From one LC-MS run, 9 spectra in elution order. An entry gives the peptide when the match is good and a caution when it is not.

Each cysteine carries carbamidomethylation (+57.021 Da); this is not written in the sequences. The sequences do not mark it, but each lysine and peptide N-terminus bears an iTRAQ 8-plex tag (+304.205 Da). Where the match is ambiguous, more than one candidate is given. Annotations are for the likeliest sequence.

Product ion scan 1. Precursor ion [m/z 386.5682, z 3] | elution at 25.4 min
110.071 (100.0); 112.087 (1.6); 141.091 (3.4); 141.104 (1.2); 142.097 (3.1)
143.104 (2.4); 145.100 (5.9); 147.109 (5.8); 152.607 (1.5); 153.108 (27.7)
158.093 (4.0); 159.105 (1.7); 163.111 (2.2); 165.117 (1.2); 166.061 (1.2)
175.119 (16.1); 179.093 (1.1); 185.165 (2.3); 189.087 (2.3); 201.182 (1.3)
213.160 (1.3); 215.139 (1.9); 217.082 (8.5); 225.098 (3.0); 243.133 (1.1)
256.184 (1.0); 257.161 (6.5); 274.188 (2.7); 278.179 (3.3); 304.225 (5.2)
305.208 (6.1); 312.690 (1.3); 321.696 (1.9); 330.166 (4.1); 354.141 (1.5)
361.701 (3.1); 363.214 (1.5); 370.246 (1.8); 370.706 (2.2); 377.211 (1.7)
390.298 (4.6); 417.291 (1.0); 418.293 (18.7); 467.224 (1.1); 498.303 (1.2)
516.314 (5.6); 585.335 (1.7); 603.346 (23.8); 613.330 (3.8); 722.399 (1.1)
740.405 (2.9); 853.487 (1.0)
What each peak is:
ion	m/z
imm H	110.071
y5	603.346
b1	418.293
y1	175.119
internal SE	217.082
y2-NH3	257.161
y4	516.314
a1	390.298
internal SEI	330.166
y1-NH3	158.093
b2++	278.179
y6-H2O++	361.701
internal HS	225.098
y6	740.405
y2	274.188
internal SE-CO	189.087
internal IV-CO	185.165
y6++	370.706
internal EI-CO	215.139
b3++	321.696
y3-NH3	370.246
y5-H2O	585.335
b4-H2O++	377.211
imm R-NH3	112.087
internal HSE	354.141
internal IV	213.160
b3-H2O++	312.690
y4-H2O	498.303
internal HSEI	467.224
internal EI	243.133
y6-H2O	722.399
Top hit: IHSEIVR, less likely; LHSELVR, less likely
Observed mass: 1156.683 Da

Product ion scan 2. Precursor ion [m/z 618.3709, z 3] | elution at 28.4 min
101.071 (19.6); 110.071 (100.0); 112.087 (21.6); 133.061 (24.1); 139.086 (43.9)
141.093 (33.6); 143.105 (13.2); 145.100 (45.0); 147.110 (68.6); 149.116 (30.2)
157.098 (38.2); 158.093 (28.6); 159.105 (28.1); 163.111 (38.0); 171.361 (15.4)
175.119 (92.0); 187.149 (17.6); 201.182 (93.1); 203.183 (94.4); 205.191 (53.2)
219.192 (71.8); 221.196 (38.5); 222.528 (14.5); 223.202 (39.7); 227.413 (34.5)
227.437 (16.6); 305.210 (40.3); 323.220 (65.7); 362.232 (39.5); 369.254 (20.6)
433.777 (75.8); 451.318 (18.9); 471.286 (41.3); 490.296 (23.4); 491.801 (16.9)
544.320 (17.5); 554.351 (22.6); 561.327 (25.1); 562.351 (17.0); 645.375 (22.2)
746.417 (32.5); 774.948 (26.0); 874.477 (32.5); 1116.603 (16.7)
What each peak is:
ion	m/z
y1	175.119
b2++	433.777
y7	746.417
y8	874.477
y1-NH3	158.093
b4++	554.351
y6	645.375
imm R-NH3	112.087
b1++	369.254
imm Q	101.071
y5	544.320
y10	1116.603
Top hit: KELQTTGQLAR, almost certain
Modifications: only the fixed ones
Bond coverage: 7 of 10
Observed mass: 1852.091 Da

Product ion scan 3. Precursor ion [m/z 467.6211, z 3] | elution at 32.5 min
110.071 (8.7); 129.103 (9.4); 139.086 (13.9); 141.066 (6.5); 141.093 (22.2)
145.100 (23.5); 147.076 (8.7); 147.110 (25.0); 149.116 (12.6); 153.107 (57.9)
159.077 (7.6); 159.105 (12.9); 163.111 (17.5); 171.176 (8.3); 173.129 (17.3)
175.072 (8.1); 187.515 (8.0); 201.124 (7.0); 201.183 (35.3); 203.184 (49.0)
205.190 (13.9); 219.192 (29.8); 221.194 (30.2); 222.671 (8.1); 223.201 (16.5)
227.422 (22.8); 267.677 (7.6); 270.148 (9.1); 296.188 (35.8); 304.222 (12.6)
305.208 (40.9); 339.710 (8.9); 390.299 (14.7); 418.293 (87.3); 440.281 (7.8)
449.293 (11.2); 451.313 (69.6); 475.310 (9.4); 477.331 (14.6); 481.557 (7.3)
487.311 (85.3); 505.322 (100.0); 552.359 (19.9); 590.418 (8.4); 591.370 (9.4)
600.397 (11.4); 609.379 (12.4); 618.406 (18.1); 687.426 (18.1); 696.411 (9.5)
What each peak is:
ion	m/z
b2	505.322
b1	418.293
b2-H2O	487.311
y1	451.313
intact tag	305.208
y3-H2O++	296.188
y2	552.359
b3	618.406
b4-H2O	687.426
a1	390.299
a2	477.331
y3	609.379
b3-H2O	600.397
y4	696.411
y3-H2O	591.370
y2-H2O++	267.677
Top hit: LSLSSGTK, almost certain
Modifications: only the fixed ones
Bond coverage: 7 of 7
Observed mass: 1399.841 Da

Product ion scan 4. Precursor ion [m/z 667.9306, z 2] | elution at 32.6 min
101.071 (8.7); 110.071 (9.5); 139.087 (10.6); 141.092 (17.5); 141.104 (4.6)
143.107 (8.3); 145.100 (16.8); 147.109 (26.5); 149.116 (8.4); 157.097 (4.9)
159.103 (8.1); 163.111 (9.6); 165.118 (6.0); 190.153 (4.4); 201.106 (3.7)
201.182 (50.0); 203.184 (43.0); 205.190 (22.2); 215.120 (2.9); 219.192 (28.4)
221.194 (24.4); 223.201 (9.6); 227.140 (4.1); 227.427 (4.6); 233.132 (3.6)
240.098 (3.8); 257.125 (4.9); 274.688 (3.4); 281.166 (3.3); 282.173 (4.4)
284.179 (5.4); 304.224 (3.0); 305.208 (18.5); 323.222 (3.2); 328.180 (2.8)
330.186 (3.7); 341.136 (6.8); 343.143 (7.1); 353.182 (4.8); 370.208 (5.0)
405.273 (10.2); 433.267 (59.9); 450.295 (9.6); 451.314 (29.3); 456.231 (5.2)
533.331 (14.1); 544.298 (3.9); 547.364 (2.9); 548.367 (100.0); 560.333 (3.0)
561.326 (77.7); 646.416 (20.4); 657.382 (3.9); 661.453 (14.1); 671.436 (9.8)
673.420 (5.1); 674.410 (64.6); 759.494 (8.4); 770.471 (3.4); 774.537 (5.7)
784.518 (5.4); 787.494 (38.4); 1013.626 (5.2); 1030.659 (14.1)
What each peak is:
ion	m/z
y2	548.367
b4	561.326
b5	674.410
b2	433.267
b6	787.494
y1	451.314
a5	646.416
intact tag	305.208
a4	533.331
y3	661.453
a2	405.273
a6	759.494
y4	774.537
Top hit: AGAGLLPK, about even
Observed mass: 1333.847 Da

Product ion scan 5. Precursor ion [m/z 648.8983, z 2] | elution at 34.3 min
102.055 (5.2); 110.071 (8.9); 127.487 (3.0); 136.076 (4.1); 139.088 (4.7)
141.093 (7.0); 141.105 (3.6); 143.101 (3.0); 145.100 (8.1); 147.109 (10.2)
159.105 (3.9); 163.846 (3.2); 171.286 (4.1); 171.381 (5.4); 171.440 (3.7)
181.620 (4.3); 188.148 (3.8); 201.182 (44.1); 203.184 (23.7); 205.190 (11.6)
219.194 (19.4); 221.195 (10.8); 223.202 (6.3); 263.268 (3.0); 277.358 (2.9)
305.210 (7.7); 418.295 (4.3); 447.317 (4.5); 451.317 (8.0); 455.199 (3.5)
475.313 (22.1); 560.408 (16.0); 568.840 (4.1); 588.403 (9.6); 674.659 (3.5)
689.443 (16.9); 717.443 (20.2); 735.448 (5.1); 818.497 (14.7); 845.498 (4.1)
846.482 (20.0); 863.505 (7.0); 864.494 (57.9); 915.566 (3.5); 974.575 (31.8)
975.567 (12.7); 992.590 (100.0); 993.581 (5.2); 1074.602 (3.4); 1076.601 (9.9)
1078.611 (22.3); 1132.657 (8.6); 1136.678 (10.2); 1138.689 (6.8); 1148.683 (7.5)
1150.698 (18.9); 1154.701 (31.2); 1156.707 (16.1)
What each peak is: -
Top hit: none found
Observed mass: 1295.782 Da

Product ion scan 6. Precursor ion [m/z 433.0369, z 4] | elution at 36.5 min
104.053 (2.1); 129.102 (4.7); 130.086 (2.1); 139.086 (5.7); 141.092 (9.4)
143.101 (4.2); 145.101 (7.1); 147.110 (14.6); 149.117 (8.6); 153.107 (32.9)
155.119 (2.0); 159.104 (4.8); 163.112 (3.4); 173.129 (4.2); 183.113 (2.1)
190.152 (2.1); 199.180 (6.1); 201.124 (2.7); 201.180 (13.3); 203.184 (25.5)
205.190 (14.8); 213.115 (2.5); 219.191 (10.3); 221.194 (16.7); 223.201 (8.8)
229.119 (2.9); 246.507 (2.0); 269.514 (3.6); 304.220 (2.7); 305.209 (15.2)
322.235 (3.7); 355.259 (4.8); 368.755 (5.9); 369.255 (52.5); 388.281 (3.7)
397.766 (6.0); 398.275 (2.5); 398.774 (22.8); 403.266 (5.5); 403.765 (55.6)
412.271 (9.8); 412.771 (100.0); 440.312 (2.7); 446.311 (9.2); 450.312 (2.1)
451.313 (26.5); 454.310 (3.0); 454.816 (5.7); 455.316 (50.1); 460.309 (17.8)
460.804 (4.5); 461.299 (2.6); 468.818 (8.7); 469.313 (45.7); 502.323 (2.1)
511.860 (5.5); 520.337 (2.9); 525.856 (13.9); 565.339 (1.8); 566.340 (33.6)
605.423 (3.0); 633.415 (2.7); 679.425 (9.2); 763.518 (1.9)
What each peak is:
ion	m/z
b2++	412.771
b2-H2O++	403.765
b1++	369.255
b3++	469.313
y2	566.340
y1	451.313
b3-H2O++	460.309
intact tag	305.209
b4++	525.856
y3	679.425
b3-NH3++	460.804
Top hit: KSILLDK, highly likely
Modifications: only the fixed ones
Bond coverage: 6 of 6
Observed mass: 1728.118 Da

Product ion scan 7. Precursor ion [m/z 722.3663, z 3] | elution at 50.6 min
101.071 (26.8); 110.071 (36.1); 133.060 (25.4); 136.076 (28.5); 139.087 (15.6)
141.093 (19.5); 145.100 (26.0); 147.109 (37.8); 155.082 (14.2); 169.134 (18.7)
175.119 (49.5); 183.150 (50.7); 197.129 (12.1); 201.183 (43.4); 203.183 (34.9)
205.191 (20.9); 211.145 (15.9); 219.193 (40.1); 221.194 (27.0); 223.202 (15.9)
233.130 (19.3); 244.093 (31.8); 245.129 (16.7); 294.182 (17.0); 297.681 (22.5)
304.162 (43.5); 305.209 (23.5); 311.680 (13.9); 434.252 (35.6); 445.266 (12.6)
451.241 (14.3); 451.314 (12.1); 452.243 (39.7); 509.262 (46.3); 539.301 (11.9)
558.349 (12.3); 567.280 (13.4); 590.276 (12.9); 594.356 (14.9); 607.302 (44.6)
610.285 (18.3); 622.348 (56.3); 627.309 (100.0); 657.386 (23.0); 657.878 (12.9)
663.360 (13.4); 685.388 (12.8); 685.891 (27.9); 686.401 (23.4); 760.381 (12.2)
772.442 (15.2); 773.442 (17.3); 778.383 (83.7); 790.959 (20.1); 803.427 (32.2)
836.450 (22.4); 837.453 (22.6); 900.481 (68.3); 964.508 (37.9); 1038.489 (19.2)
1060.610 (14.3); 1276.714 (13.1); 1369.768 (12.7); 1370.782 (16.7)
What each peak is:
ion	m/z
b4	778.383
y8	900.481
y1	175.119
y5	607.302
b1	434.252
y7	803.427
imm Y	136.076
imm Q	101.071
b6	1038.489
internal PPV	294.182
b3	663.360
y5-NH3	590.276
b4-H2O	760.381
Top hit: ETQDPYINPPVPFMGR, highly likely
Modifications: only the fixed ones
Bond coverage: 8 of 15
Observed mass: 2164.077 Da
Likely co-fragmented peptide: M[Oxidation]GLVDQLVEPLGPGVKPPEER (4+), giving y2 304.162, b3 622.348, y5 627.309, b5 836.450, b6 964.508, y10 1369.768

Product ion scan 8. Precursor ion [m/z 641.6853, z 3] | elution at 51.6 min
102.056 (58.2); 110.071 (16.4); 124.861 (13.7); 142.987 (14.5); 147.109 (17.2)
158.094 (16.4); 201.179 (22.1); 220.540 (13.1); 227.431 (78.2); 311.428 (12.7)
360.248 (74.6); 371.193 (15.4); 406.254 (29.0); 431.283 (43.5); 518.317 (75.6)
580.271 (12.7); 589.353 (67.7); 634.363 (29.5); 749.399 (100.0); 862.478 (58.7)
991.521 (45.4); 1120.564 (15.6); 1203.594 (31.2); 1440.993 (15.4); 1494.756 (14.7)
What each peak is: -
Top hit: unassigned
Observed mass: 1922.034 Da

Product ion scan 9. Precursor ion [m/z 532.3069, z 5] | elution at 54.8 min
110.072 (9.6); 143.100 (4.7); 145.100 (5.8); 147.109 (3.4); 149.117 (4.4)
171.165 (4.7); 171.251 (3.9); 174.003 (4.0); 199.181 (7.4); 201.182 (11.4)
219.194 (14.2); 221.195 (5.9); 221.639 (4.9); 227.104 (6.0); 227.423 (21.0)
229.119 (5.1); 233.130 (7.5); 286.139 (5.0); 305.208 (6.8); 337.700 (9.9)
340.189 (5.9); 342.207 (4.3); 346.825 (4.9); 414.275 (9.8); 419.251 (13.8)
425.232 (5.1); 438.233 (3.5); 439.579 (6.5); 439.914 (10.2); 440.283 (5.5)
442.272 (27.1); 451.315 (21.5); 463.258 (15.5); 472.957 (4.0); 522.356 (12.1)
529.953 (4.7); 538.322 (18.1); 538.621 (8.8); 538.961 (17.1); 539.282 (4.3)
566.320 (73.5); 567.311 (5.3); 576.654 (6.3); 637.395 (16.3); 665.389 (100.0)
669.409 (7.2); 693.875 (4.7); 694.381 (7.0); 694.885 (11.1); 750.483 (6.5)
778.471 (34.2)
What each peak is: -
Top hit: unassigned
Observed mass: 2656.498 Da

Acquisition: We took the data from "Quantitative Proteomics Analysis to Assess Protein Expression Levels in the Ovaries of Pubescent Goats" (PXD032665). The sample was obtained from Capra hircus. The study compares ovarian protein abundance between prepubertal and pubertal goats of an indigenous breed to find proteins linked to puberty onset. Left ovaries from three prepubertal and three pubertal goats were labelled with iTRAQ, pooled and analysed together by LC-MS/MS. Recorded for this sample: strain: Anhui white goat; material: ovary; itraq mix: prepubertal and pubertal ovaries. Cleaved with trypsin. Spectra were acquired on Q Exactive HF.